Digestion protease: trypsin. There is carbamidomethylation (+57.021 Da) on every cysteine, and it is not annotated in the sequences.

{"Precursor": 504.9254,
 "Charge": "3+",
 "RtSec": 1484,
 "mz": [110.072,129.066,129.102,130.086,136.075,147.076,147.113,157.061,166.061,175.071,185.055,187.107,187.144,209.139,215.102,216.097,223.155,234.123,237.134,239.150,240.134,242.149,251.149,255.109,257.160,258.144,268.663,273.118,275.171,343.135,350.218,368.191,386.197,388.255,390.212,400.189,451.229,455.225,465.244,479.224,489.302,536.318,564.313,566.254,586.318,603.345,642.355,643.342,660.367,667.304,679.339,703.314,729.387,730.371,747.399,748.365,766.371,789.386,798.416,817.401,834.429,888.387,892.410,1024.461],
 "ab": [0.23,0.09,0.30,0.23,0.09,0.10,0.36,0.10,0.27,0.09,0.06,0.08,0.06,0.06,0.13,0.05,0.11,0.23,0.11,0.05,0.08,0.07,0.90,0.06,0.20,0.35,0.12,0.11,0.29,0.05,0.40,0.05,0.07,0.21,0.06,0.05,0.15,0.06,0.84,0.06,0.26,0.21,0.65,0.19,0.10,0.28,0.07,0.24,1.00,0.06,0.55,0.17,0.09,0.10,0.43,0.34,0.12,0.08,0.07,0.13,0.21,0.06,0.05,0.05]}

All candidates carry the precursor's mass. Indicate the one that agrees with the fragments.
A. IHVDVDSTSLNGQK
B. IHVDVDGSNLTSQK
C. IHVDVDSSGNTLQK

Candidate C. How many b and y ions match? 10 for A, 8 for B and 15 for C.

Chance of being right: 99%
Explained peaks:
ion	m/z
y6	660.367
b2	251.149
b4	465.244
b5	564.313
b6	679.339
y7	747.399
b3	350.218
y1	147.113
y2-NH3	258.144
b7-H2O	748.365
y1-H2O	129.102
y2	275.171
y5	603.345
y4	489.302
y6-NH3	643.342
Imm-H	110.072
y1-NH3	130.086
y8	834.429
y3	388.255
a5	536.318
y2-H2O	257.160
internal HVDV	451.229
y8-NH3	817.401
internal VD	215.102
b7	766.371
internal GNT	273.118
a2	223.155
internal HV	237.134
internal SS-H2O	157.061
y7-NH3	730.371
internal SS-CO	147.076
y5-NH3	586.318
internal SS	175.071
y7-H2O	729.387
internal VD-CO	187.107
y6-H2O	642.355
internal LQ	242.149
internal HV-CO	209.139
internal GNT-H2O	255.109
b10	1024.461
internal NT	216.097
b9-H2O	892.410